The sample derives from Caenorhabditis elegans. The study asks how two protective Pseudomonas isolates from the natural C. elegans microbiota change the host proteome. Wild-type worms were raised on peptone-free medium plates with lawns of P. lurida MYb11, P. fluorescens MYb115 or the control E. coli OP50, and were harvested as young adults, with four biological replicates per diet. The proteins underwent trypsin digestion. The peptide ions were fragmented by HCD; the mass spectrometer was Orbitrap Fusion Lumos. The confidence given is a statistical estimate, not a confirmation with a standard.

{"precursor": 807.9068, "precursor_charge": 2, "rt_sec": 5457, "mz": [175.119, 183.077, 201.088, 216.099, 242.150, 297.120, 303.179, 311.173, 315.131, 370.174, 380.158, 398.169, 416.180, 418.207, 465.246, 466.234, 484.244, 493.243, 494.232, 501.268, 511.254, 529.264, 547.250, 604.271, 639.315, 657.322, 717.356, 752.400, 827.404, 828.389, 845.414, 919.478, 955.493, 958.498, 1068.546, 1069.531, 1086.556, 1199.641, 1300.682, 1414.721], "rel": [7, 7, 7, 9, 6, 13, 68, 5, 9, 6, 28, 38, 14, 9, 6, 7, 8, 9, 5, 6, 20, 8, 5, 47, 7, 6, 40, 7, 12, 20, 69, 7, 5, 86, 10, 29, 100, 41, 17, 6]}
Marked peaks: 175.119 is y1; 303.179 is y2; 418.207 is y3; 547.250 is y4; 604.271 is y5; 717.356 is y6; 845.414 is y7; 958.498 is y8; 1086.556 is y9; 1199.641 is y10; 1300.682 is y11; 201.088 is b2; 315.131 is b3; 416.180 is b4; 529.264 is b5; 657.322 is b6; 827.404 is y7-H2O; 828.389 is y7-NH3; 1068.546 is y9-H2O; 1069.531 is y9-NH3; 183.077 is b2-H2O; 297.120 is b3-H2O; 398.169 is b4-H2O; 511.254 is b5-H2O; 639.315 is b6-H2O; 752.400 is b7-H2O; 501.268 is a5; 216.099 is internal NT; 242.150 is internal LQ
Candidate: EANTLQIQLGEDQR (firm)
Modifications: none; Chemical formula: C66H111N21O26; Monoisotopic mass: 1613.8009 Da; Precursor mass error: -1.2 ppm; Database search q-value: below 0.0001; From protein: Intermediate filament protein ifb-2 (ifb-2, Q19286); Residues: 320-333; Species: Caenorhabditis elegans; Precursor neutral mass: 1613.799 Da